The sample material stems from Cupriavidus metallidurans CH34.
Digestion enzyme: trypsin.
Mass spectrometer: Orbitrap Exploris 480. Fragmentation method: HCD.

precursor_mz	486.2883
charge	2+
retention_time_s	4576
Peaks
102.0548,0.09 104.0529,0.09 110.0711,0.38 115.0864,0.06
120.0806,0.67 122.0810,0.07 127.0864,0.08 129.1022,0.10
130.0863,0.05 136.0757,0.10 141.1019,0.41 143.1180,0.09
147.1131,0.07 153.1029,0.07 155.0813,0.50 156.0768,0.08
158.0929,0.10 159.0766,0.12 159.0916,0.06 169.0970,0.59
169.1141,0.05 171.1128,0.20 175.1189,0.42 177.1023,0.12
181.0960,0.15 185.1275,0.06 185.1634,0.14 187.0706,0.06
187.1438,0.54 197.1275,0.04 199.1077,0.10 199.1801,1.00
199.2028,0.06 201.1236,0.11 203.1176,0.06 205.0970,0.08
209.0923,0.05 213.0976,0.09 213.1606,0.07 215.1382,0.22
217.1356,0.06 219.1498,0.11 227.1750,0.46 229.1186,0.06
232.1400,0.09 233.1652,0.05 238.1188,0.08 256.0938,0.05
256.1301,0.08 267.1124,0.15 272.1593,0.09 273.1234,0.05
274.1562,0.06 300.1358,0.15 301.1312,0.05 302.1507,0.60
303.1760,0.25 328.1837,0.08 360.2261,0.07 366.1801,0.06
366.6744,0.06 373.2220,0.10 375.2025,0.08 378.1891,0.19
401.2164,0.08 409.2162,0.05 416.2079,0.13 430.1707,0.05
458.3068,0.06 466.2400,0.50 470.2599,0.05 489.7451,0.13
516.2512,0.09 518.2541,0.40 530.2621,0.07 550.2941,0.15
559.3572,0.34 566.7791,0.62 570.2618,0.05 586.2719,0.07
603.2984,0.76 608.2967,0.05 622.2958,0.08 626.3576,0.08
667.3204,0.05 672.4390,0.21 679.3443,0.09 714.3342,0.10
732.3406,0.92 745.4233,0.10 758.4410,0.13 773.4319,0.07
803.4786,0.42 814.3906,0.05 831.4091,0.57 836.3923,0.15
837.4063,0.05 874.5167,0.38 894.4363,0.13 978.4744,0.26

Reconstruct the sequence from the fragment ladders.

Since the precursor at m/z 486.2883 has charge 2+, its neutral mass is 970.562 Da.

In the y series, reading runs from the C-terminus and begins at water plus a proton (19.018):
y1 175.1189: +156.1011 = R
y ion 458.3068: +283.1879 = a stretch of undetermined residues
y ion 559.3572: +101.0504 = T
y ion 672.4390: +113.0818 = L/I
y ion 803.4786: +131.0396 = M
y ion 874.5167: +71.0381 = A
Subtract the last y ion from the whole peptide (MH+): 97.05 = P

b series, N-terminal end first, starting from the mass of a proton (1.007):
b2 169.0970: +168.0897 = a gap that fits A + P (order open)
b3 300.1358: +131.0388 = M

What the steps support is PAMLT[283.1879]R; they leave the rest open. Read L as L or I.

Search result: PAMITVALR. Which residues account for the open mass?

VAL accounts for the 283.1879 gap (calc. 283.190).
Peptide mass: 970.563 Da (calculated).

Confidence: secure
Fragment ions: 175.1189: y1 | 458.3068: y4 | 559.3572: y5 | 672.4390: y6 | 803.4786: y7 | 874.5167: y8 | 169.0970: b2 | 300.1358: b3 | 158.0929: y1-NH3 | 141.1019: a2 | 104.0529: imm. M